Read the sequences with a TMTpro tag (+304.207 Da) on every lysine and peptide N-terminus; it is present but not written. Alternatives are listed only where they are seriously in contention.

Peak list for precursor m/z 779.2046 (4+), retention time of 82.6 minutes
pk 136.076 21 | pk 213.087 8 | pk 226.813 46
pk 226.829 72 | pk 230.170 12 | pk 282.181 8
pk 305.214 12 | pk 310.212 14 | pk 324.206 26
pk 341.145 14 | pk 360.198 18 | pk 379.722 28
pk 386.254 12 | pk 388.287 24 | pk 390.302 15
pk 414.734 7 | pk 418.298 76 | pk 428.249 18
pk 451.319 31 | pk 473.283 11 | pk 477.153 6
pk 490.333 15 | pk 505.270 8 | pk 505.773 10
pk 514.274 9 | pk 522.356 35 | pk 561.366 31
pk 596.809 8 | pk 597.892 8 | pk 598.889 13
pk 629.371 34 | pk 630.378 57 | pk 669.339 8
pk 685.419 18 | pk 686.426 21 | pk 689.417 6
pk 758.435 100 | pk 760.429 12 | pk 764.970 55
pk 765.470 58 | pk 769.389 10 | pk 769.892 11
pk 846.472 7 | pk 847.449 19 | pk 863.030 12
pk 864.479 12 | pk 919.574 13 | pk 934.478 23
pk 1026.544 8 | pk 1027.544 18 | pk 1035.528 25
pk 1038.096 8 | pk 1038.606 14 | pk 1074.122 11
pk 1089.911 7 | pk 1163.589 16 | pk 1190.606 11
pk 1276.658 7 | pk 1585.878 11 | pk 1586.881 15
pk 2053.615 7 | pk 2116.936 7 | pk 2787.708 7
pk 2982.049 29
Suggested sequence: LPDQPLAGKPVLIQTSSMGVIGGAR, confident, 99%
Elemental formula: C126[13C]14H239N33[15N]4O39S | Precursor error: -1.1 ppm | Intensity explained: 52% | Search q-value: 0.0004 | Measured neutral mass: 3112.789 Da | Order not fixed by the main ion series: P2-D3, P5-A7, G8-K9, P10-V11, S17-M18, G19-V20, G22-R25
Interpreted peaks:
- 360.198: y4
- 473.283: y5
- 629.371: y7
- 847.449: y9
- 934.478: y10
- 1035.528: y11
- 1163.589: y12
- 1276.658: y13
- 1585.878: y16
- 1038.096: y18 2+
- 418.298: b1
- 630.378: b3
- 758.435: b4
- 764.970: b9 2+
- 863.030: b11 2+
- 919.574: b12 2+
- 390.302: a1
- 1038.606: prec 3+
- 282.181: internal PLA
- 310.212: internal PVL
- 341.145: internal PDQ
- 561.366: internal AGK
- 305.214: intact tag
- 765.470: b9 2+ isotope
- 1586.881: y16 isotope

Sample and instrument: The digest was prepared with trypsin. Mass spectrometer: Orbitrap Fusion Lumos.